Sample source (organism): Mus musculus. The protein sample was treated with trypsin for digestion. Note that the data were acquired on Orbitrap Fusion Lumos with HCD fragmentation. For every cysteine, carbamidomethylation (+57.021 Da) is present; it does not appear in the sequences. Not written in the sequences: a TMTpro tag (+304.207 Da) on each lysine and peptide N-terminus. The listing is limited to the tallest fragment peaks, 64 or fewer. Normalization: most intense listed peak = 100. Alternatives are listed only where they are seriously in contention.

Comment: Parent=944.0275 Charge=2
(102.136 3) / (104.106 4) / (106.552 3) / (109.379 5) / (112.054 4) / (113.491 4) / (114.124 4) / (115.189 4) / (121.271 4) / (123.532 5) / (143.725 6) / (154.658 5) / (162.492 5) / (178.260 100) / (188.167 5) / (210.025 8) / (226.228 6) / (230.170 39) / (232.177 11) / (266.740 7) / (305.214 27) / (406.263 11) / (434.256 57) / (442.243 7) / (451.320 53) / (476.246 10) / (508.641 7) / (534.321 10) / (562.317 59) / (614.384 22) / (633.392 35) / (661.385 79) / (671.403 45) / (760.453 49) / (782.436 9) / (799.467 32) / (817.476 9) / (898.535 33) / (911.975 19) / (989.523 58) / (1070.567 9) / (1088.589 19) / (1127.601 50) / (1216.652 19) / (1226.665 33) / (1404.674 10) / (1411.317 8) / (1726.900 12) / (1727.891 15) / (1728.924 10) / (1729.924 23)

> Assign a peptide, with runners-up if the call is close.
EQVVGGDVQGYK (0.99)

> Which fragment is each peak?
- 305.214: tag ion
- 406.263: a1
- 434.256: b1
- 451.320: y1
- 534.321: a2
- 562.317: b2
- 614.384: y2
- 633.392: a3
- 661.385: b3
- 671.403: y3
- 760.453: b4
- 782.436: y4-NH3
- 799.467: y4
- 817.476: b5
- 898.535: y5
- 989.523: b7
- 1070.567: y7
- 1088.589: b8
- 1127.601: y8
- 1216.652: b9
- 1226.665: y9

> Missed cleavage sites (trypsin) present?
Count: 0.